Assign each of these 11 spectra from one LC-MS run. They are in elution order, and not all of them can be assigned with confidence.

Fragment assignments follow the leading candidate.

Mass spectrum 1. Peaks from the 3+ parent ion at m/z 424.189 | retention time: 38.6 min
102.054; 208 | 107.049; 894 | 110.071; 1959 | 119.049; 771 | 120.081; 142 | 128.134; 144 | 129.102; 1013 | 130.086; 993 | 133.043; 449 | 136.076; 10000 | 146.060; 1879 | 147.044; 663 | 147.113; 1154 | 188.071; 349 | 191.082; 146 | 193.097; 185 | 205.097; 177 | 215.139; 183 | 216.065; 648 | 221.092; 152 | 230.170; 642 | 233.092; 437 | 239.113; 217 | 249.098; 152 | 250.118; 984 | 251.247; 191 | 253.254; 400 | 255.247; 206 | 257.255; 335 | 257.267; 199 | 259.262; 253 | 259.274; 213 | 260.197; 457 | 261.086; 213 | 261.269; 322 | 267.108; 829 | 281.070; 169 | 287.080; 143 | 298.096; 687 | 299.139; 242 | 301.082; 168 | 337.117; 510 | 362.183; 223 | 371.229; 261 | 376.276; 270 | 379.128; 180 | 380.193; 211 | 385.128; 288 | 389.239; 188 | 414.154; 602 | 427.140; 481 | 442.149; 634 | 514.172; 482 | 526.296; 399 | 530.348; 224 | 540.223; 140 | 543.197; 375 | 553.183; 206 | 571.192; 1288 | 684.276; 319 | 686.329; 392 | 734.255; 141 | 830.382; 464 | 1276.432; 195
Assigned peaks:
* 147.11 = y1
* 260.20 = y2
* 389.24 = y3
* 526.30 = y4
* 686.33 = y5
* 830.38 = y7
* 129.10 = y1-H2O
* 130.09 = y1-NH3
* 371.23 = y3-H2O
* 261.09 = b2-NH3
* 250.12 = a2
* 193.10 = YG-CO internal
* 221.09 = YG internal
* 239.11 = HE-CO internal
* 249.10 = HE-H2O internal
* 267.11 = HE internal
* 298.10 = C(cam)H internal
* 362.18 = HEI-H2O internal
* 380.19 = HEI internal
* 385.13 = SC(cam)H internal
* 427.14 = C(cam)HE internal
* 442.15 = GSC(cam)H internal
* 514.17 = SC(cam)HE internal
* 540.22 = C(cam)HEI internal
* 102.05 = E immonium
* 110.07 = H immonium
* 133.04 = C(cam) immonium
* 136.08 = Y immonium
ID: NYYGSC(cam)HEIK - 0.95

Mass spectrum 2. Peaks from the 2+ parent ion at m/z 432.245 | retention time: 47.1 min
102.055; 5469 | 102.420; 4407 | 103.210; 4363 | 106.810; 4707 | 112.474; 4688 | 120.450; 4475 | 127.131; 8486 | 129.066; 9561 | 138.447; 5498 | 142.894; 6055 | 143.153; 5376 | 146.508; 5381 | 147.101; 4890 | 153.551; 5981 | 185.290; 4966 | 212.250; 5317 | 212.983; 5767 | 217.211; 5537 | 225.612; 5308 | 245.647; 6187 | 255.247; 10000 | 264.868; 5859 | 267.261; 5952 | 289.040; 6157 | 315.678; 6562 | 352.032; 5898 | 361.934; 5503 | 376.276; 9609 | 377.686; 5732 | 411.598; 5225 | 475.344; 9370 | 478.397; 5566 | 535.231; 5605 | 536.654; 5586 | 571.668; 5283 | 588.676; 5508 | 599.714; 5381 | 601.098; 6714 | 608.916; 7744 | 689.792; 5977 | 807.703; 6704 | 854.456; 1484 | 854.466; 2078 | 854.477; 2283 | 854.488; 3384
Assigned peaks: -
ID: no confident match

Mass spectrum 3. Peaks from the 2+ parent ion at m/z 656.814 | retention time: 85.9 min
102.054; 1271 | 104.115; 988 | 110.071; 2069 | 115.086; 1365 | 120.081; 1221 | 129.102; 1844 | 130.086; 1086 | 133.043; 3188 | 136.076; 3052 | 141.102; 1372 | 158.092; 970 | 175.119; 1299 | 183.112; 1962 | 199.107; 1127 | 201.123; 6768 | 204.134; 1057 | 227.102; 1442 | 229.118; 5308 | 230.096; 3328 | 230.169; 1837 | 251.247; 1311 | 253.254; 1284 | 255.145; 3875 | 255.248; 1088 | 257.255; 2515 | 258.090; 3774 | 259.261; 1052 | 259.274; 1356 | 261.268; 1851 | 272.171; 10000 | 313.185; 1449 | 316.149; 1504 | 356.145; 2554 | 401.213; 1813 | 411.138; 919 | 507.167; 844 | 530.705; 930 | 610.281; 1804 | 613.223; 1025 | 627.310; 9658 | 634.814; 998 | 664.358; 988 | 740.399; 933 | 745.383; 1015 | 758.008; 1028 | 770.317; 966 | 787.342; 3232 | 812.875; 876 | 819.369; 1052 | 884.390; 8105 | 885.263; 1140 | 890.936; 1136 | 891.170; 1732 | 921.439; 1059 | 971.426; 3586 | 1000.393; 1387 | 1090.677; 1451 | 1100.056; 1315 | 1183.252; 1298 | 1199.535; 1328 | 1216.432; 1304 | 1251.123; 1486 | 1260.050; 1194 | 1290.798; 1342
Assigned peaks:
* 175.12 = y1
* 272.17 = y2
* 401.21 = y3
* 627.31 = y5
* 787.34 = y6
* 884.39 = y7
* 971.43 = y8
* 1199.54 = y10
* 229.12 = b2
* 158.09 = y1-NH3
* 255.15 = y2-NH3
* 610.28 = y5-NH3
* 770.32 = y6-NH3
* 201.12 = a2
* 199.11 = PE-CO internal
* 227.10 = PE internal
* 230.10 = PC(cam)-CO internal
* 258.09 = PC(cam) internal
* 316.15 = DIS internal
* 356.15 = PEE internal
* 102.05 = E immonium
* 133.04 = C(cam) immonium
ID: LDISPC(cam)PEEPR - 0.99

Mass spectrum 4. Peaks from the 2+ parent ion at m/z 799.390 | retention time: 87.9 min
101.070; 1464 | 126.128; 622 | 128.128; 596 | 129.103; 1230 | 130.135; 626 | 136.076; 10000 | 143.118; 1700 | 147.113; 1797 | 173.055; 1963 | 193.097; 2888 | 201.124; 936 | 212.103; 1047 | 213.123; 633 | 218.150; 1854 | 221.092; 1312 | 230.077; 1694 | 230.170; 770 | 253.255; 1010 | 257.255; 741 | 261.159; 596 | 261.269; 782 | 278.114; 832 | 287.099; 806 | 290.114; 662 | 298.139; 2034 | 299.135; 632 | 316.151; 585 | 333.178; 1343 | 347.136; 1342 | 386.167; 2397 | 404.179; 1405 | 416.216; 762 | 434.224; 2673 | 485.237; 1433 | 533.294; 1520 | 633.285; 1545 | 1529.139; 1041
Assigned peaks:
* 147.11 = y1
* 218.15 = y2
* 333.18 = y3
* 434.22 = y4
* 533.29 = y5
* 173.06 = b2
* 230.08 = b3
* 129.10 = y1-H2O
* 201.12 = y2-NH3
* 316.15 = y3-NH3
* 416.22 = y4-H2O
* 193.10 = GY-CO internal
* 221.09 = GY internal
* 278.11 = GYG internal
* 404.18 = SSQT internal
* 101.07 = Q immonium
* 136.08 = Y immonium
ID: GDGYGISSQTVVTDAK - 0.90

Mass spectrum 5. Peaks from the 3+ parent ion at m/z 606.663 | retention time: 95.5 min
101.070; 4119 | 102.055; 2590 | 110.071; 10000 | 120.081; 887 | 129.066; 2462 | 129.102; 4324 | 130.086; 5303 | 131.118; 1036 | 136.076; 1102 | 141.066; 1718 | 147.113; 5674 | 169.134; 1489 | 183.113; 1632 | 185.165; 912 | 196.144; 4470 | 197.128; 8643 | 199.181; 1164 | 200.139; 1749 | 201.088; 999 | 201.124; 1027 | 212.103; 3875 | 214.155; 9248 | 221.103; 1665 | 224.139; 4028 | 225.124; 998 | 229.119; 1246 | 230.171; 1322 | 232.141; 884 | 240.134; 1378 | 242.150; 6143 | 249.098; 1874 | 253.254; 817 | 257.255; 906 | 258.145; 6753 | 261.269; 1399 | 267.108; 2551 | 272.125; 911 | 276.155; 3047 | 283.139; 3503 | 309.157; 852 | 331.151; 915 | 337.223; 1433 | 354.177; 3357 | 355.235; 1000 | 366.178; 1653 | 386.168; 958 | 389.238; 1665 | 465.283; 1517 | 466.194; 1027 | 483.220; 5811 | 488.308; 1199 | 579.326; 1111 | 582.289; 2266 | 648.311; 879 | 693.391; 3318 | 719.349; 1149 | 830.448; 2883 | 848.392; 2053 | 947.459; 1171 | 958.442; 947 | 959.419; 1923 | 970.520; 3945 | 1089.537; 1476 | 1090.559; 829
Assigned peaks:
* 147.11 = y1
* 276.16 = y2
* 389.24 = y3
* 488.31 = y4
* 970.52 = y9
* 242.15 = b2
* 355.24 = b3
* 129.10 = y1-H2O
* 130.09 = y1-NH3
* 258.15 = y2-H2O
* 1090.56 = y10-NH3
* 224.14 = b2-H2O
* 225.12 = b2-NH3
* 337.22 = b3-H2O
* 465.28 = b4-H2O
* 693.39 = b6-H2O
* 830.45 = b7-H2O
* 101.07 = a1
* 214.16 = a2
* 201.09 = AE internal
* 201.12 = VE-CO internal
* 212.10 = PN internal
* 229.12 = VE internal
* 249.10 = EH-H2O internal
* 267.11 = EH internal
* 272.13 = AAE internal
* 283.14 = PNA internal
* 354.18 = PNAA internal
* 366.18 = VEH internal
* 386.17 = NAAE internal
* 483.22 = PNAAE internal
* 582.29 = PNAAEV internal
* 102.06 = E immonium
* 110.07 = H immonium
ID: QLLQVEHPNAAEVIEK - 0.90

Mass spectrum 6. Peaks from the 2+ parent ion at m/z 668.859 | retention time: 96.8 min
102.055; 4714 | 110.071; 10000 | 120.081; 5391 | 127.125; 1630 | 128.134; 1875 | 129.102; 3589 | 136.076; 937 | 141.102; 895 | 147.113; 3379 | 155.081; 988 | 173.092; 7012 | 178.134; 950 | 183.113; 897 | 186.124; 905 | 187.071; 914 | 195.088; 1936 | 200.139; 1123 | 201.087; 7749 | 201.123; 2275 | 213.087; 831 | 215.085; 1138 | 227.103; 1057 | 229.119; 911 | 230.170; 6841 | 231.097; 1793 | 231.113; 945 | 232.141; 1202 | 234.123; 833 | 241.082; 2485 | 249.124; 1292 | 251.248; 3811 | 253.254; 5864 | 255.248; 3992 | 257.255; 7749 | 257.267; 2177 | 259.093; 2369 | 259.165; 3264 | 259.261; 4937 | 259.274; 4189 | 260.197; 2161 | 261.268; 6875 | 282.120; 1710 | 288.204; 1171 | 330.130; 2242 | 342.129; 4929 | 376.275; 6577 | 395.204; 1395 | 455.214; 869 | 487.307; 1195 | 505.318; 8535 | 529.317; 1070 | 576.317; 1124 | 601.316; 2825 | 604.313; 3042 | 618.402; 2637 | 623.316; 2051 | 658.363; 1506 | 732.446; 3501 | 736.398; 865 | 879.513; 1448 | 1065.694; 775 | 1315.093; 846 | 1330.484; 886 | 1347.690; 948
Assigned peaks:
* 147.11 = y1
* 260.20 = y2
* 601.32 = y5
* 229.12 = b2
* 623.32 = b6
* 736.40 = b7
* 129.10 = y1-H2O
* 201.12 = a2
* 102.06 = E immonium
* 110.07 = H immonium
ID: LDIHGSLPEDLK - 0.90

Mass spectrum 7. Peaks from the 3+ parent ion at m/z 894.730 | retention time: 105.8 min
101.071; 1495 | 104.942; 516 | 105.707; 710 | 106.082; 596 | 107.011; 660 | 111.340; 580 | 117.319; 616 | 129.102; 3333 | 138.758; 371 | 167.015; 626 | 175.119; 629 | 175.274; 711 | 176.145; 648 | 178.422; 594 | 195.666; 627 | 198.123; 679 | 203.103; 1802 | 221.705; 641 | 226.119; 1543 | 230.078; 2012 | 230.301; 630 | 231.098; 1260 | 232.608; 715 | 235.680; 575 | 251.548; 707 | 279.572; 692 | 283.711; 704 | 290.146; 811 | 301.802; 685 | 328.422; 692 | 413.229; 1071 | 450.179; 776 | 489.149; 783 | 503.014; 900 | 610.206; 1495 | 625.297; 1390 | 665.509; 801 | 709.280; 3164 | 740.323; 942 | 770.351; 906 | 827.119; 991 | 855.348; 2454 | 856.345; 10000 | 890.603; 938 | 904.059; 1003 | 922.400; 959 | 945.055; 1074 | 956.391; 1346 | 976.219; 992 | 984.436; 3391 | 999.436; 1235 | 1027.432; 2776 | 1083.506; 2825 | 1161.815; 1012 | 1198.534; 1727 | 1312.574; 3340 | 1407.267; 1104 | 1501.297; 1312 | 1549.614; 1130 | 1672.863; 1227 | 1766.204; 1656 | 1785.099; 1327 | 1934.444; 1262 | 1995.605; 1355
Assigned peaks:
* 290.15 = y2
* 450.18 = y3
* 610.21 = y4
* 709.28 = y5
* 856.35 = y6
* 984.44 = y7
* 1083.51 = y8
* 1198.53 = y9
* 1312.57 = y10
* 231.10 = b2
* 203.10 = a2
* 101.07 = Q immonium
ID: TEPPQGSGTDDTALNDVKFVC(cam)C(cam)RD - 0.90

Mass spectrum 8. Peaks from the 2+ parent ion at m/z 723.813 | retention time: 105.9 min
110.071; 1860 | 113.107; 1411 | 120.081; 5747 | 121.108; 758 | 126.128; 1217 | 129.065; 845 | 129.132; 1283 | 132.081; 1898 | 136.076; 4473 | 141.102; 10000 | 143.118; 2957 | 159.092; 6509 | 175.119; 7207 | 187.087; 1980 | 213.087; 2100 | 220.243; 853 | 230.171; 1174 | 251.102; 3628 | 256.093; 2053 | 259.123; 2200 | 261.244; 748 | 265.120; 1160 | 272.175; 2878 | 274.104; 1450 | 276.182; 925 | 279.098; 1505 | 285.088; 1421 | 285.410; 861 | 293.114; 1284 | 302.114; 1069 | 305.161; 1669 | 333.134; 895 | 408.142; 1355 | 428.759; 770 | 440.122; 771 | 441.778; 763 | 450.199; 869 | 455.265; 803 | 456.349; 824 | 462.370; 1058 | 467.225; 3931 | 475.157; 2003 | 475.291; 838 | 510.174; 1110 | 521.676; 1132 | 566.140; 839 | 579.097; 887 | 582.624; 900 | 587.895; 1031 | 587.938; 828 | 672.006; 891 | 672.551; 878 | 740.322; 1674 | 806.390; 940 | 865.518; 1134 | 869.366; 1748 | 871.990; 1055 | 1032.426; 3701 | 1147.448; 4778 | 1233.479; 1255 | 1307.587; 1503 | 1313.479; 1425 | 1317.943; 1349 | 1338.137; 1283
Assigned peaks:
* 175.12 = y1
* 467.23 = y3
* 740.32 = y6
* 869.37 = y7
* 1032.43 = y8
* 1147.45 = y9
* 450.20 = y3-NH3
* 272.18 = a2
* 256.09 = TGD-H2O internal
* 274.10 = TGD internal
* 408.14 = DYE internal
* 136.08 = Y immonium
* 159.09 = W immonium
ID: LWDYETGDYER - 0.95

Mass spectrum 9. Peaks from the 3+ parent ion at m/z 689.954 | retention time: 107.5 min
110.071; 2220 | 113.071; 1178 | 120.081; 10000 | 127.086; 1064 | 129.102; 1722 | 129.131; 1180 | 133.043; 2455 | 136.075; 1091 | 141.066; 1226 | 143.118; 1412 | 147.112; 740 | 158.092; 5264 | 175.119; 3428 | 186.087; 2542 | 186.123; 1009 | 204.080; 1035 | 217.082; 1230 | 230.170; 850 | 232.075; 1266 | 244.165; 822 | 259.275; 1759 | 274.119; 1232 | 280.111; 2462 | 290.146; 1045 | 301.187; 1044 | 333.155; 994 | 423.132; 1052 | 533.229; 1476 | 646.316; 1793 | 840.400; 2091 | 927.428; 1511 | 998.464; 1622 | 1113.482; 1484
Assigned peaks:
* 175.12 = y1
* 290.15 = y2
* 533.23 = y4
* 646.32 = y5
* 840.40 = y7
* 927.43 = y8
* 998.46 = y9
* 1113.48 = y10
* 186.09 = b2
* 333.16 = b3
* 158.09 = a2
* 204.08 = AC(cam)-CO internal
* 232.08 = AC(cam) internal
* 423.13 = C(cam)FD internal
* 110.07 = H immonium
* 120.08 = F immonium
* 133.04 = C(cam) immonium
ID: NAFAC(cam)FDEDASGHINEDR - 0.99

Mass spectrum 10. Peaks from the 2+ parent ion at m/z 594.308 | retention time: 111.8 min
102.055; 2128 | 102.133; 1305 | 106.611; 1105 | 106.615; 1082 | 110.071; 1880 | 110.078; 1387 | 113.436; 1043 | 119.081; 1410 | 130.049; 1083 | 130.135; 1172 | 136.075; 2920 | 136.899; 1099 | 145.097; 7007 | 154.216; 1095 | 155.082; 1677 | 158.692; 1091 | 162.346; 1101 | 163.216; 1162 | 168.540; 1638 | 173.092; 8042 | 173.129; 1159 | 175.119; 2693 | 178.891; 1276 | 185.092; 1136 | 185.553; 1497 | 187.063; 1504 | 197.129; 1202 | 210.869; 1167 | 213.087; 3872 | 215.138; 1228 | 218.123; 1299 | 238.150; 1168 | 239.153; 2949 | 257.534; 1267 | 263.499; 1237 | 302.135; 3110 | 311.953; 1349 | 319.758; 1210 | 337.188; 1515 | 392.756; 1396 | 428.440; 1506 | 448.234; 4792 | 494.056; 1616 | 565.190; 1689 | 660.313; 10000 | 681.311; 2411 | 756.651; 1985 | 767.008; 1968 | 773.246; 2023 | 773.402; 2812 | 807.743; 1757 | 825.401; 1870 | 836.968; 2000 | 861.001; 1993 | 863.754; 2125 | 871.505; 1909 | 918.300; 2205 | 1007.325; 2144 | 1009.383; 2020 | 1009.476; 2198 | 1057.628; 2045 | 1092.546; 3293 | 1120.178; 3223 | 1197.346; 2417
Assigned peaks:
* 175.12 = y1
* 448.23 = y3
* 660.31 = y5
* 773.40 = y6
* 173.09 = b2
* 302.14 = b3
* 155.08 = b2-H2O
* 145.10 = a2
* 102.06 = E immonium
ID: TAELLPDLC(cam)R - 0.85

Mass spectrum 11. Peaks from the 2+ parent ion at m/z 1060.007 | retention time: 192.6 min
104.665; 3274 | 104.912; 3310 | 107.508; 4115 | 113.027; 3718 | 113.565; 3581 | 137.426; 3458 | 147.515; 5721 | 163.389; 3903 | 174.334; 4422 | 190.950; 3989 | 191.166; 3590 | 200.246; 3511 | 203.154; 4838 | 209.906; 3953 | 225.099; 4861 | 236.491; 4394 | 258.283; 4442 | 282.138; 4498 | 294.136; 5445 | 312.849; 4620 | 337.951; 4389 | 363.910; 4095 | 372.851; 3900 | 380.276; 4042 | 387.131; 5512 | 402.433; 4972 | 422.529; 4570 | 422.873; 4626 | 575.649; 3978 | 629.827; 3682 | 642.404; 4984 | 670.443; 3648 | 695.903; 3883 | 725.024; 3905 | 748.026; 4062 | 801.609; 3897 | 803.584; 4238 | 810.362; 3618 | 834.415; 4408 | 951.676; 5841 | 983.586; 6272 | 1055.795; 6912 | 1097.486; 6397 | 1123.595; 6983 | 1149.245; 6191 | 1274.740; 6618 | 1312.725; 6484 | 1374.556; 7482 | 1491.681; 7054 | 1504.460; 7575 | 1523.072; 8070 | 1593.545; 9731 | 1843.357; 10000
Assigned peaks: -
ID: no confident match

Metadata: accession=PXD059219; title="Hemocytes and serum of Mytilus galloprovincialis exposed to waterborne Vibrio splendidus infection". Sample source (organism): Mytilus galloprovincialis. Recorded for this sample: run type: fraction series; material: hemocytes; tmt mix: 5 control and 5 Vibrio splendidus infected pools; fraction: high pH fraction 1. Digestion protease: trypsin. Recorded on LTQ Orbitrap Elite.